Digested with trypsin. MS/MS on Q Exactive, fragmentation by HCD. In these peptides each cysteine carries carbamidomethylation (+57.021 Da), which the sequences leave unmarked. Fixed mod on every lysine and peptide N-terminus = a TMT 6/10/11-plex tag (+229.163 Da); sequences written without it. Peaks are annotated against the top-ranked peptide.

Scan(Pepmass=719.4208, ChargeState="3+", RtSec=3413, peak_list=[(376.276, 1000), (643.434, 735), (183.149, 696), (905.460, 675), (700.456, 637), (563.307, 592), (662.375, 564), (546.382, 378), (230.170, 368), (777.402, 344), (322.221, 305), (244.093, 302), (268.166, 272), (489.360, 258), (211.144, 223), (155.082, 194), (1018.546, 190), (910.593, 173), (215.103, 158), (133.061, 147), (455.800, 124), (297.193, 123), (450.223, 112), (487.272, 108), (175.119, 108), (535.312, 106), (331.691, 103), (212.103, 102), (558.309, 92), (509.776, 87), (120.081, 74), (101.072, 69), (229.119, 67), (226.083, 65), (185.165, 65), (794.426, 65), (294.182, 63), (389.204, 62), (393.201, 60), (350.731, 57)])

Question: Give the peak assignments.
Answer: 376.28 is y_1 +K | 489.36 is y_2 +I | 546.38 is y_3 +G | 643.43 is y_4 +P | 322.22 is y_4²⁺ | 700.46 is y_5 +G | 350.73 is y_5²⁺ | 910.59 is y_7 +PL | 455.80 is y_7²⁺ | 393.20 is b_1 +M(+31.99) | 450.22 is b_2 +G | 563.31 is b_3 +L | 662.38 is b_4 +V | 777.40 is b_5 +D | 905.46 is b_6 +Q | 1018.55 is b_7 +L | 535.31 is a_3 | 155.08 is internal-GP | 183.15 is internal-PL-CO | 211.14 is internal-PL | 212.10 is internal-GPG | 215.10 is internal-VD | 229.12 is internal-VE | 244.09 is internal-DQ | 268.17 is internal-PLG | 101.07 is Imm-Q | 230.17 is whole tag

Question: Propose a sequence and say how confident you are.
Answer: {"M(+31.99)GLVDQLVEPLGPGIK": 0.90}

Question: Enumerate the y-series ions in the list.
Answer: y1, y2, y3, y4, y5 and y7.